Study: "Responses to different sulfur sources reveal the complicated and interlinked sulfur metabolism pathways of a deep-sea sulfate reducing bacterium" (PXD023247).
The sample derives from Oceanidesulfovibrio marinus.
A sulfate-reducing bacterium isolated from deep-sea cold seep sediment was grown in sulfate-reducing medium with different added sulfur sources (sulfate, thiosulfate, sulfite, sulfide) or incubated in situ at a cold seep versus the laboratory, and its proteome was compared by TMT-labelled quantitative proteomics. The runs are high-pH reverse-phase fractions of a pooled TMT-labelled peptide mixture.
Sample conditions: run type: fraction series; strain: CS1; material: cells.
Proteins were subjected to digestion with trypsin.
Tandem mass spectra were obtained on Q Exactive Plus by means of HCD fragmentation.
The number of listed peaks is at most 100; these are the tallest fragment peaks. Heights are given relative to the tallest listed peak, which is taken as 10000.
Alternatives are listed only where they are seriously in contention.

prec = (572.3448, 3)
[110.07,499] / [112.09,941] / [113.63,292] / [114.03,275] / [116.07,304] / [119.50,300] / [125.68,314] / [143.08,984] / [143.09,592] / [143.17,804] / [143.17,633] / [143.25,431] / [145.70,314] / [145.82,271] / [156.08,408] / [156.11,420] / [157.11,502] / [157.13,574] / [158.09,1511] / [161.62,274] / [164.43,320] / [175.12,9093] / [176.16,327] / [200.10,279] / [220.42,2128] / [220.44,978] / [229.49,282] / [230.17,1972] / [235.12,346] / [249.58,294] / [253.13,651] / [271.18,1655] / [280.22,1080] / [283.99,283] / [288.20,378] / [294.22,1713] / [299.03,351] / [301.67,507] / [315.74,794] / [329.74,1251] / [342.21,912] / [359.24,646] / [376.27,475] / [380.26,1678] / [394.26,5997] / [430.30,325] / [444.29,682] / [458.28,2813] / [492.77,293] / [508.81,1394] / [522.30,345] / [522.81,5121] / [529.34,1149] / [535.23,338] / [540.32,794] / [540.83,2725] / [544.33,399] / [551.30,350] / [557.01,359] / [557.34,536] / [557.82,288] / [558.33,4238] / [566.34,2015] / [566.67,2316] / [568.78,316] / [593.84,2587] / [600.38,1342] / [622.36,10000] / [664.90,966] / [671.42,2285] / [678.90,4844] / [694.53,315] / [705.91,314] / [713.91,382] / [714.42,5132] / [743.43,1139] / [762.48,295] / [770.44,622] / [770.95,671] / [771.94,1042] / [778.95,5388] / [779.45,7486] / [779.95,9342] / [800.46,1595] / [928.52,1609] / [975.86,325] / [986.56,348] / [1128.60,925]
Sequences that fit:
#1 (tmt)-K(tmt)AEQEAAGIALR (99%)
Modified residues: a TMT 6/10/11-plex tag on the N-terminus and a TMT 6/10/11-plex tag on K1
Elemental formula: C69[13C]8H133N19[15N]2O22
Explained intensity: 58%
Bond coverage: 11 of 11
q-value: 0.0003
Protein match: Ribonuclease 3 (rnc, A0ABX6NE23)
Residues: 219-230
Protein's organism: Oceanidesulfovibrio marinus
Labelled peaks:
112.09: imm(R-NH3)
143.08: internal AA
157.11: y1-H2O
158.09: y1-NH3
175.12: y1
200.10: internal AAG
230.17: cleaved tag
271.18: y2-NH3
288.20: y2
294.22: b1^2
329.74: b2^2
342.21: y3-NH3
359.24: y3
394.26: b3^2
458.28: b4^2
522.81: b5^2
529.34: y5
558.33: b6^2
566.34: precursor-H2O^3
566.67: precursor-NH3^3
593.84: b7^2
600.38: y6
622.36: b8^2
671.42: y7
678.90: b9^2
714.42: b10^2
800.46: y8
928.52: y9
1128.60: y11